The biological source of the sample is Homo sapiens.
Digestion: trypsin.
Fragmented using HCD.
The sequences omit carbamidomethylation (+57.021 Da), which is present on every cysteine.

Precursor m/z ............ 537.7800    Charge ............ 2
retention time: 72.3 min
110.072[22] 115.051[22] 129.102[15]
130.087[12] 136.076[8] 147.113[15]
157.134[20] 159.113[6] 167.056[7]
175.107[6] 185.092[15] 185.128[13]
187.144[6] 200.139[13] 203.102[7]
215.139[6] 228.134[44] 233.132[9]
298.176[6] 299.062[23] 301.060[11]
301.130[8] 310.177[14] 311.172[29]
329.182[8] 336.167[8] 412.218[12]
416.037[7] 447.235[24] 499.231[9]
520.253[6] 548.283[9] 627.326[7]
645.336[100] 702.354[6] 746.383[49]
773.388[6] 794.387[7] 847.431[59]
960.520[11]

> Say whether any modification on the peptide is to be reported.
Yes, modified as follows: carbamylation on the N-terminus.

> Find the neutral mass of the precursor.
A neutral mass of 1073.545 Da follows from (m/z − 1.00728) × 2.

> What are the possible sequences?
(carb)-ALTTPTHYK, probable

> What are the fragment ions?
147.113: y1 +K
310.177: y2 +Y
447.235: y3 +H
548.283: y4 +T
645.336: y5 +P
746.383: y6 +T
847.431: y7 +T
960.520: y8 +L
115.051: b1 +(carb)-A
228.134: b2 +L
329.182: b3 +T
129.102: y1-H2O
130.087: y1-NH3
627.326: y5-H2O
311.172: b3-H2O
412.218: b4-H2O
200.139: a2
175.107: int(TT-CO)
185.092: int(TT-H2O)
187.144: int(LT-CO)
203.102: int(TT)
215.139: int(LT)
301.130: int(HY)
336.167: int(PTH)
499.231: int(PTHY)
110.072: Imm-H
136.076: Imm-Y

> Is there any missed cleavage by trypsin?
None were missed.

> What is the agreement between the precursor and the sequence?
Against the calculated m/z of 537.7826, the error is -4.8 ppm.